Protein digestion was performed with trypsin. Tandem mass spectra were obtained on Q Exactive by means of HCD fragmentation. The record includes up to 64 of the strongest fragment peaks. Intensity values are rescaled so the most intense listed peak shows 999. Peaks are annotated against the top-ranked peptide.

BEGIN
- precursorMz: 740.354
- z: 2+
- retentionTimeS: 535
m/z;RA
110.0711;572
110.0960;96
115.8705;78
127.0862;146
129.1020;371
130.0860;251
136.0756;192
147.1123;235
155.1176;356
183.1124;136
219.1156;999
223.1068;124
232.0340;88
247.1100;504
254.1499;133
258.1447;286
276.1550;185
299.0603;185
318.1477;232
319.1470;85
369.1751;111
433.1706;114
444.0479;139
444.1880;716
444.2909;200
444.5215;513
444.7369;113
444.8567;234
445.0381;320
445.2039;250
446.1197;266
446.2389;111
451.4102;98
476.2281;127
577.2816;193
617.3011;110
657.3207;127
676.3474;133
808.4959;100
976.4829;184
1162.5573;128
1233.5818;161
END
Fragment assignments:
129.1020,y_1-H2O
130.0860,y_1-NH3
147.1123,y_1
183.1124,b_2-CH4SO
219.1156,a_2
247.1100,b_2
254.1499,b_3-CH4SO
258.1447,y_2-H2O
276.1550,y_2
318.1477,b_3
369.1751,b_4-CH4SO
433.1706,b_4
476.2281,y_4
577.2816,y_5
617.3011,y_12++
676.3474,y_6
976.4829,y_9
1162.5573,y_11
1233.5818,y_12
Top hit: M[Oxidation]VADAGDKVTAEEK (0.99)
Modified residues: oxidation on M1; Molecular formula: C60H102N16O25S; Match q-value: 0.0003; Precursor neutral mass: 1478.693 Da; Order taken from the database: M1-V2, G6-K8, A11-E12